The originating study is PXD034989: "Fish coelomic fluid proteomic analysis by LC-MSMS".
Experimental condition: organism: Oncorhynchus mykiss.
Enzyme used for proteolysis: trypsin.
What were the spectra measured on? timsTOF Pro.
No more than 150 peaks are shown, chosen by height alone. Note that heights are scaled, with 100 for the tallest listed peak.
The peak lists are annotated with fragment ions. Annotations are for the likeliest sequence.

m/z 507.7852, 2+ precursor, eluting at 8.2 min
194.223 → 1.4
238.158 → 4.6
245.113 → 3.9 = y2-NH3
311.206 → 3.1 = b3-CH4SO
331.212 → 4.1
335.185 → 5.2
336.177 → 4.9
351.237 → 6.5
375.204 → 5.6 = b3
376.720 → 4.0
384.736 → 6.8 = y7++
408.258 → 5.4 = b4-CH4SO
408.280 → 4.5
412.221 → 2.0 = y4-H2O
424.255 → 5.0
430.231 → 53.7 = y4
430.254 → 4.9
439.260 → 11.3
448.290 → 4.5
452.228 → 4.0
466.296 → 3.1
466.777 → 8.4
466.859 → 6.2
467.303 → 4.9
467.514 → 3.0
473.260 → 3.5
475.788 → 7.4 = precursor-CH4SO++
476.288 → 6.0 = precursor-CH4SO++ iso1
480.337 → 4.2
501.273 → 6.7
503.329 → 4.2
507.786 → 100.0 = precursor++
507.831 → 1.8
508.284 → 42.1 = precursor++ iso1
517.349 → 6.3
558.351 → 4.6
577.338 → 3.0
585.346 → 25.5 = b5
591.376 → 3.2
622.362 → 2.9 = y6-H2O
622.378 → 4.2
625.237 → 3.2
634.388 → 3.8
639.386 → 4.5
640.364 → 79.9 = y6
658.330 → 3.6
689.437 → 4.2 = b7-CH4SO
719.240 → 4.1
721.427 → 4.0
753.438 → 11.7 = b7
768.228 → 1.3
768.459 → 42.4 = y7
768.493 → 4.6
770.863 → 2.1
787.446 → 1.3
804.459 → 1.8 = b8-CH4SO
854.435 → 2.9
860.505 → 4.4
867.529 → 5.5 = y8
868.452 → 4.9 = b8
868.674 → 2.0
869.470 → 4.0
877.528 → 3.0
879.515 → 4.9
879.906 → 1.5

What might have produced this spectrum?
M[Oxidation]VKPLPADK
Match probability: 0.98
Runners-up: none close

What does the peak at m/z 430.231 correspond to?
m/z 430.231 = y4; the last 4 residues (PADK), charge 1+.

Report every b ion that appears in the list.
b3, b5, b7 and b8.